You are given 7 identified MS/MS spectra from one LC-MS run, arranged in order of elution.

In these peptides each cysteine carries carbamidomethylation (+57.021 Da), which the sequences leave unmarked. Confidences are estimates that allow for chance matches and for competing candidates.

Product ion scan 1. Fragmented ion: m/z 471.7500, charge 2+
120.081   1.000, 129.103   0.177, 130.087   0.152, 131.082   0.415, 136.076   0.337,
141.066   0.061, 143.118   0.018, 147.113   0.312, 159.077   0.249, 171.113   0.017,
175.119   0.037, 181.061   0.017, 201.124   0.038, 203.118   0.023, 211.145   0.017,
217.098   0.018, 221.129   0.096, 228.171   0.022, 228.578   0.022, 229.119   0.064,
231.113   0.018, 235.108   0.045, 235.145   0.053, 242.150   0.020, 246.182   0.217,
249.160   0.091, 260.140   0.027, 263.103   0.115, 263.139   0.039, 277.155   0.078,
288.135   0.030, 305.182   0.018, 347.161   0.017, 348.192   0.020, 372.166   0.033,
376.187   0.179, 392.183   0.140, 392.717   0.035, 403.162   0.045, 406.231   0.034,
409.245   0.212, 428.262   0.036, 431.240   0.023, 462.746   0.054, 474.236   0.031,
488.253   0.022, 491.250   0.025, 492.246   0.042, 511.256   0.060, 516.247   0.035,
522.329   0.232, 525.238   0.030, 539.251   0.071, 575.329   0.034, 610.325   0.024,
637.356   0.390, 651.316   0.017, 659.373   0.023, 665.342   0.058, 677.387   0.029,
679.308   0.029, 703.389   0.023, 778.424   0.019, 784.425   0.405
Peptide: GTFDIYVK, 99%
Chemical formula: C45H67N9O13
Species: Homo sapiens
Annotated peaks: y(1) at 147.113 | y(2) at 246.182 | y(3) at 409.245 | y(4) at 522.329 | y(5) at 637.356 | y(6) at 784.425 | y(6) 2+ at 392.717 | b(2) at 159.077 | y(1)-H2O at 129.103 | y(1)-NH3 at 130.087 | y(2)-H2O at 228.171 | b(2)-H2O at 141.066 | b(3)-H2O at 288.135 | b(4)-H2O at 403.162 | b(5)-H2O at 516.247 | b(6)-H2O at 679.308 | a(2) at 131.082 | precursor-H2O 2+ at 462.746 | int(DI-CO) at 201.124 | int(DI) at 229.119 | int(FD-CO) at 235.108 | int(YV-CO) at 235.145 | int(IY-CO) at 249.160 | int(FD) at 263.103 | int(YV) at 263.139 | int(IY) at 277.155 | int(FDI) at 376.187 | int(DIY) at 392.183 | int(DIYV) at 491.250 | int(FDIY) at 539.251 | Imm-F at 120.081 | Imm-Y at 136.076

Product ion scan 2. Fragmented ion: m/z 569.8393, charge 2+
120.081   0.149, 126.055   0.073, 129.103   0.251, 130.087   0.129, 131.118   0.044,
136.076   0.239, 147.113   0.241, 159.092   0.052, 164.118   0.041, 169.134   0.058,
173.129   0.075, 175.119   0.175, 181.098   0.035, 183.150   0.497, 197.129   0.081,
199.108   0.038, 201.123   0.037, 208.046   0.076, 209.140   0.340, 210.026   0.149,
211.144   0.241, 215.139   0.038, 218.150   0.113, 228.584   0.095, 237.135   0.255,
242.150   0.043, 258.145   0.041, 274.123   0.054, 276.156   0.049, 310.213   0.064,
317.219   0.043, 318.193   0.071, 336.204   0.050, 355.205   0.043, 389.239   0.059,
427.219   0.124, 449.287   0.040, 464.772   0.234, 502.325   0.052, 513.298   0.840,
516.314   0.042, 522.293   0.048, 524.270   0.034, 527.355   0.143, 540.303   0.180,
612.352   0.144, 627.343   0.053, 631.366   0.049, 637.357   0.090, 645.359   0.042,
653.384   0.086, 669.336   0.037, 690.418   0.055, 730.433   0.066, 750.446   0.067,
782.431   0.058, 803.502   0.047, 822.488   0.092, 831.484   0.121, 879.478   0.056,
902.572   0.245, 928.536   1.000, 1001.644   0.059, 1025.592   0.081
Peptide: LPPTVEIIEK, 99%
Chemical formula: C53H91N11O16
Species: Homo sapiens
Annotated peaks: y(1) at 147.113 | y(2) at 276.156 | y(3) at 389.239 | y(4) at 502.325 | y(5) at 631.366 | y(6) at 730.433 | y(7) at 831.484 | y(8) at 928.536 | y(8) 2+ at 464.772 | y(9) at 1025.592 | y(9) 2+ at 513.298 | b(2) at 211.144 | b(6) at 637.357 | b(7) at 750.446 | y(1)-H2O at 129.103 | y(1)-NH3 at 130.087 | y(2)-H2O at 258.145 | a(2) at 183.150 | int(TV-CO) at 173.129 | int(PT-H2O) at 181.098 | int(PT) at 199.108 | int(TV) at 201.123 | int(PTVE) at 427.219 | int(PPTVE) at 524.270 | int(PTVEI) at 540.303 | int(PTVEII) at 653.384

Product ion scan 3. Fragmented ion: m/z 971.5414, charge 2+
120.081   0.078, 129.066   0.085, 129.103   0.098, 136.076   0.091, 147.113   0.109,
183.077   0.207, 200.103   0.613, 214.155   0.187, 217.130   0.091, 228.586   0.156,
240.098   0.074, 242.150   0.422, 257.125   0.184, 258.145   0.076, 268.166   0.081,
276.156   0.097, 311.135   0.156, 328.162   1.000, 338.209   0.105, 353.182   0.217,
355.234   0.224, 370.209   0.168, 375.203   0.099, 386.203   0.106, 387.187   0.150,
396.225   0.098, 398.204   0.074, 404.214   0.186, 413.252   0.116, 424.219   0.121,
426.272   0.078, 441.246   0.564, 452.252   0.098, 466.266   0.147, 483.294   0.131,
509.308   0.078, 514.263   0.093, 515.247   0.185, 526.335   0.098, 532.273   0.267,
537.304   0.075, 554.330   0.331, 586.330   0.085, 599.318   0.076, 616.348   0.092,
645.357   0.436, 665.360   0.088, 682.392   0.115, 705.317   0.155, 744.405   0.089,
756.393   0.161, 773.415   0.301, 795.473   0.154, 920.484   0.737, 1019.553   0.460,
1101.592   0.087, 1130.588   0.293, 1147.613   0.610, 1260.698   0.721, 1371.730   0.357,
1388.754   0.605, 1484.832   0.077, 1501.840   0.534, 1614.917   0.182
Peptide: AQQLLQLQVFQLQQEK, 99%
Chemical formula: C87H144N24O26
Species: Homo sapiens
Annotated peaks: y(1) at 147.113 | y(2) at 276.156 | y(3) at 404.214 | y(4) at 532.273 | y(5) at 645.357 | y(6) at 773.415 | y(7) at 920.484 | y(8) at 1019.553 | y(9) at 1147.613 | y(10) at 1260.698 | y(11) at 1388.754 | y(12) at 1501.840 | y(13) at 1614.917 | b(2) at 200.103 | b(3) at 328.162 | b(4) at 441.246 | b(5) at 554.330 | b(6) at 682.392 | b(7) at 795.473 | y(1)-H2O at 129.103 | y(2)-H2O at 258.145 | y(3)-H2O at 386.203 | y(3)-NH3 at 387.187 | y(4)-H2O at 514.263 | y(4)-NH3 at 515.247 | y(6)-NH3 at 756.393 | y(9)-NH3 at 1130.588 | y(11)-NH3 at 1371.730 | b(2)-NH3 at 183.077 | b(3)-NH3 at 311.135 | b(4)-NH3 at 424.219 | b(5)-NH3 at 537.304 | b(6)-NH3 at 665.360 | a(4) at 413.252 | a(5) at 526.335 | int(QL-CO) at 214.155 | int(QL) at 242.150 | int(QQ) at 257.125 | int(QLL) at 355.234 | int(QQL) at 370.209 | int(QVF) at 375.203 | int(QQLL) at 483.294 | Imm-F at 120.081

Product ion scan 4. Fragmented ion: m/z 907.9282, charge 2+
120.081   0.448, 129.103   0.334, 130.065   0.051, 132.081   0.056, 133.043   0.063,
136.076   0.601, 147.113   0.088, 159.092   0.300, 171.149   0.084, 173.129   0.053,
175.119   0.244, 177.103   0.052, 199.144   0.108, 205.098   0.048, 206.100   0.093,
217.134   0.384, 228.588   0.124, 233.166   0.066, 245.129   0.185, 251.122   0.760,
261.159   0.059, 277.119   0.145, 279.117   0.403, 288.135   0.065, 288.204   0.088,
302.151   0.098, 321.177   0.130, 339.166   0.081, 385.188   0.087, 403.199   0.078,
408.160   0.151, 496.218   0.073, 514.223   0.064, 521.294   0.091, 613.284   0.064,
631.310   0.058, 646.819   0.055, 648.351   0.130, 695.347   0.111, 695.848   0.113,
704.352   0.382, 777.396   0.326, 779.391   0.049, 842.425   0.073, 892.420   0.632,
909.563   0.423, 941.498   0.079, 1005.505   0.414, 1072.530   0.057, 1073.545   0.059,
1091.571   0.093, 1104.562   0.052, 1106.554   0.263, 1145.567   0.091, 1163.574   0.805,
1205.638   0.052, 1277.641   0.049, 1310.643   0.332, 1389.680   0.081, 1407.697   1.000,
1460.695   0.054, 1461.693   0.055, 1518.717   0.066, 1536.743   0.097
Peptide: MFEPFGTIDECTVLR, 99%
Chemical formula: C80H123N19O25S2
Species: Homo sapiens
Annotated peaks: y(1) at 175.119 | y(2) at 288.204 | y(5) at 648.351 | y(6) at 777.396 | y(7) at 892.420 | y(8) at 1005.505 | y(9) at 1106.554 | y(10) at 1163.574 | y(11) at 1310.643 | y(12) at 1407.697 | y(12) 2+ at 704.352 | y(13) at 1536.743 | b(2) at 279.117 | b(3) at 408.160 | y(10)-H2O at 1145.567 | y(11)-H2O 2+ at 646.819 | y(12)-H2O at 1389.680 | y(12)-H2O 2+ at 695.347 | y(13)-H2O at 1518.717 | a(2) at 251.122 | int(FG-CO) at 177.103 | int(FG) at 205.098 | int(PF-CO) at 217.134 | int(PF) at 245.129 | int(FE) at 277.119 | int(PFG) at 302.151 | int(PFGT) at 403.199 | int(PFGTID) at 631.310 | Imm-F at 120.081 | Imm-C(cam) at 133.043 | y(12)-H2O 2+ isotope at 695.848

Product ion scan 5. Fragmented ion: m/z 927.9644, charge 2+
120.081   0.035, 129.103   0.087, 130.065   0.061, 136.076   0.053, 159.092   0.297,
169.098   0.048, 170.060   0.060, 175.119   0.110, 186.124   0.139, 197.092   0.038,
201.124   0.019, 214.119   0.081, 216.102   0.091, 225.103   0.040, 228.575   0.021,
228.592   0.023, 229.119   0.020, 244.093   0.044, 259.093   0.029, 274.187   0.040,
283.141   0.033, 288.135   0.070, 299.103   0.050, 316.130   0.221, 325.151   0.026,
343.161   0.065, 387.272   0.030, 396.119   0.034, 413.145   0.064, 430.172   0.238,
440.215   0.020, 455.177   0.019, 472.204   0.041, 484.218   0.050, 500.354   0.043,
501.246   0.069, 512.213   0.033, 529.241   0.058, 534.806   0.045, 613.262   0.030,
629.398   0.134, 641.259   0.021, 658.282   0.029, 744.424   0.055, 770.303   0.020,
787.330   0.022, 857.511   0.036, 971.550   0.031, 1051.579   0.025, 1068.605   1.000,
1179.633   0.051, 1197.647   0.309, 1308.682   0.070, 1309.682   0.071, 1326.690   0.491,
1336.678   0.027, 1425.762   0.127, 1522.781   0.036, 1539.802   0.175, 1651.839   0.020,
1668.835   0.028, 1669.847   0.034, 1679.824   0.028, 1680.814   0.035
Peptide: WENVEEPNLDELLVR, 99%
Chemical formula: C82H127N21O28
Species: Homo sapiens
Annotated peaks: y(1) at 175.119 | y(2) at 274.187 | y(3) at 387.272 | y(4) at 500.354 | y(5) at 629.398 | y(6) at 744.424 | y(7) at 857.511 | y(8) at 971.550 | y(9) at 1068.605 | y(9) 2+ at 534.806 | y(10) at 1197.647 | y(11) at 1326.690 | y(12) at 1425.762 | y(13) at 1539.802 | y(14) at 1668.835 | b(2) at 316.130 | b(3) at 430.172 | b(4) at 529.241 | b(5) at 658.282 | b(6) at 787.330 | b(14) at 1680.814 | y(9)-NH3 at 1051.579 | y(10)-H2O at 1179.633 | y(11)-H2O at 1308.682 | y(13)-NH3 at 1522.781 | b(3)-NH3 at 413.145 | b(4)-NH3 at 512.213 | b(5)-NH3 at 641.259 | b(6)-NH3 at 770.303 | a(2) at 288.135 | a(4) at 501.246 | int(NV-CO) at 186.124 | int(VE-CO) at 201.124 | int(NV) at 214.119 | int(VE) at 229.119 | int(EN) at 244.093 | int(EE) at 259.093 | int(ENV-H2O) at 325.151 | int(ENV) at 343.161 | int(PNLD) at 440.215 | int(ENVE) at 472.204 | Imm-W at 159.092 | y(11)-H2O isotope at 1309.682 | y(14) isotope at 1669.847

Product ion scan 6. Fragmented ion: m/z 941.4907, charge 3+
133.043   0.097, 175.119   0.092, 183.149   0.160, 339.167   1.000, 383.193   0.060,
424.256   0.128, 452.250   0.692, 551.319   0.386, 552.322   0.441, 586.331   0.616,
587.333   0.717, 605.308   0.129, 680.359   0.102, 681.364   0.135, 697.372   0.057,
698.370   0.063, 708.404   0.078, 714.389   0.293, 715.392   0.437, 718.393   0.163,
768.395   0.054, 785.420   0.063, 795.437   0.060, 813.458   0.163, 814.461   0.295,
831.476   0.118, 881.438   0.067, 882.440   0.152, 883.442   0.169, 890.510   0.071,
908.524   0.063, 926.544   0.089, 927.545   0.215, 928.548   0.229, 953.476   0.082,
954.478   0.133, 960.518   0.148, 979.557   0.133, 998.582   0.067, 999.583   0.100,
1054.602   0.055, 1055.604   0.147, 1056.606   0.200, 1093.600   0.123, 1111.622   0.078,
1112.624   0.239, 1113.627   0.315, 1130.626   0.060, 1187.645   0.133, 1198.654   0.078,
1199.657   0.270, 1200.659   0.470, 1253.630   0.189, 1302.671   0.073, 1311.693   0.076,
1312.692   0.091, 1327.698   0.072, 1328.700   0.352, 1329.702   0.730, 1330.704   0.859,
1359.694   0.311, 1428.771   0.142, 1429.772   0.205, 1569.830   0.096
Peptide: SASLVHLSLANCPIGDGGLEIICQGIK, 99%
Chemical formula: C121H204N34O39S2
Species: Homo sapiens
Annotated peaks: y(5) at 605.308 | y(6) at 718.393 | y(7) at 831.476 | y(8) at 960.518 | y(10) at 1130.626 | y(11) at 1187.645 | y(12) at 1302.671 | y(13) at 1359.694 | y(15) at 1569.830 | y(15) 2+ at 785.420 | b(7) at 708.404 | b(8) at 795.437 | b(9) at 908.524 | b(10) at 979.557 | b(11) at 1093.600 | b(12) at 1253.630 | b(9)-H2O at 890.510 | int(PIGD) at 383.193 | Imm-C(cam) at 133.043

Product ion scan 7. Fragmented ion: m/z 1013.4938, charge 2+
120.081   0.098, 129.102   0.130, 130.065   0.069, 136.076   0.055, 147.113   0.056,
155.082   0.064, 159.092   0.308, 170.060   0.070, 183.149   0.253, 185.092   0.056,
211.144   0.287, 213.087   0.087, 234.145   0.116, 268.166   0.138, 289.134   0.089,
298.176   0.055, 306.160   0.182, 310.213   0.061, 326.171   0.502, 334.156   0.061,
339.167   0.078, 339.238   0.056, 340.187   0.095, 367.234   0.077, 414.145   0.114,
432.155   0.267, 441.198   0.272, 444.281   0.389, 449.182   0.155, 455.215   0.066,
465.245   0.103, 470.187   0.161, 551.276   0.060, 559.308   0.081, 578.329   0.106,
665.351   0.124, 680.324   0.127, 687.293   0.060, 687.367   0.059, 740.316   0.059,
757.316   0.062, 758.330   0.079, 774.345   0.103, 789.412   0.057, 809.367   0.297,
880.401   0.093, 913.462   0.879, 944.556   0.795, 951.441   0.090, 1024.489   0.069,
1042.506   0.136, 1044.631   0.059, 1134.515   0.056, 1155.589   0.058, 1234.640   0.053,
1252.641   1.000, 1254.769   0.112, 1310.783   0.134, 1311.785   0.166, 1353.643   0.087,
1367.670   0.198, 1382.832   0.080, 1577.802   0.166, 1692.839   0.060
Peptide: WFDPLDPLEPEQDPLSK, 99%
Chemical formula: C94H136N20O30
Species: Homo sapiens
Annotated peaks: y(1) at 147.113 | y(2) at 234.145 | y(4) at 444.281 | y(5) at 559.308 | y(6) at 687.367 | y(8) at 913.462 | y(9) at 1042.506 | y(10) at 1155.589 | y(11) at 1252.641 | y(12) at 1367.670 | y(14) at 1577.802 | y(14) 2+ at 789.412 | y(15) at 1692.839 | b(2) at 334.156 | b(3) at 449.182 | b(6) at 774.345 | y(1)-H2O at 129.102 | y(9)-H2O at 1024.489 | y(11)-H2O at 1234.640 | a(2) at 306.160 | int(PL-CO) at 183.149 | int(DP-CO) at 185.092 | int(PL) at 211.144 | int(DP) at 213.087 | int(PLS) at 298.176 | int(DPL) at 326.171 | int(PLE) at 340.187 | int(DPLD) at 441.198 | int(DPLE) at 455.215 | int(PEQD) at 470.187 | int(PLDPLE) at 665.351 | int(PEQDPL) at 680.324 | Imm-F at 120.081 | Imm-W at 159.092
Likely also present: STSASAEAAPDGPALEEAAGPLVPGLVLGGFGK, 3+, precursor 1012.86. Ions: y(5) at 465.245 | y(6) at 578.329 | y(10) at 944.556 | y(14) at 1310.783

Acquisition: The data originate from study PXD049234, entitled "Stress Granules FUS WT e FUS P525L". Sample origin: Homo sapiens. The study characterises the protein content of stress granules in a neural human cell model carrying wild-type FUS or the ALS-linked FUS P525L mutant. Stress granules induced by arsenite were immunoprecipitated through GFP-tagged G3BP1, with beads-only controls, in triplicate. Experimental condition: material: stress granule immunoprecipitate; genotype: FUS wild type; treatment: anti-GFP pull-down (GFP-G3BP1); stress: sodium arsenite 0.5 mM. Peptides were generated by digestion with trypsin. The peptide ions were fragmented by HCD; the mass spectrometer was Orbitrap Exploris 480.